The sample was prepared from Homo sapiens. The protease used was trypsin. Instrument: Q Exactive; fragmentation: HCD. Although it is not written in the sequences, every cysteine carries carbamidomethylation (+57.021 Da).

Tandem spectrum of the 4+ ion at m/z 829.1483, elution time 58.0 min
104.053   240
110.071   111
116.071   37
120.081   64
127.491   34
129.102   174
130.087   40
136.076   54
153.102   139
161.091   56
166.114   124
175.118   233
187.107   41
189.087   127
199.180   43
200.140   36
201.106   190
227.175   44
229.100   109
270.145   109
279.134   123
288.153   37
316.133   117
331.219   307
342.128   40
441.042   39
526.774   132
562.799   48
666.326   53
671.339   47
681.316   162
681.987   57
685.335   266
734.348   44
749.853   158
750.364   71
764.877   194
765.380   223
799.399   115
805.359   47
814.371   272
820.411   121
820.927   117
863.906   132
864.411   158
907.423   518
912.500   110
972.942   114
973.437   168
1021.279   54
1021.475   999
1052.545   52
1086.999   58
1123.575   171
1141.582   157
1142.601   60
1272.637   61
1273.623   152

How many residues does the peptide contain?
The peptide has 30 residues.

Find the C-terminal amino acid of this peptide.
Arginine, symbol R.

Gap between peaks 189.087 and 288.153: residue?
The gap equals 99.066 and corresponds to valine (V), which has a residue mass of 99.068.

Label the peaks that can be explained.
imm. M at 104.053; imm. H at 110.071; imm. F at 120.081; a2 at 161.091; y2++ at 166.114; y1 at 175.118; internal SV at 187.107; b2 at 189.087; internal MP-CO at 201.106; internal MP at 229.100; b3-H2O at 270.145; b3 at 288.153; internal PMS at 316.133; y2 at 331.219; b10-H2O++ at 526.774; b11-NH3++ at 562.799; b6 at 671.339; y18+++ at 681.316; y12++ at 685.335; y13++ at 749.853; b7 at 799.399; y14-H2O++ at 805.359; y14++ at 814.371; y15++ at 863.906; y15++ isotope at 864.411; y16++ at 907.423; b8 at 912.500; y17++ at 972.942; y17++ isotope at 973.437; y18++ at 1021.475; b10-H2O at 1052.545; y19++ at 1086.999; b11-H2O at 1123.575; b11 at 1141.582; b12 at 1272.637

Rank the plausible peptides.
{"TSVVFHQLGTAMPMSVEEGPECQGPVVDRR": "99%"}

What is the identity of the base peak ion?
Peak m/z 1021.475 -> y18++: the last 18 residues (PMSVEEGPECQGPVVDRR), charge 2+.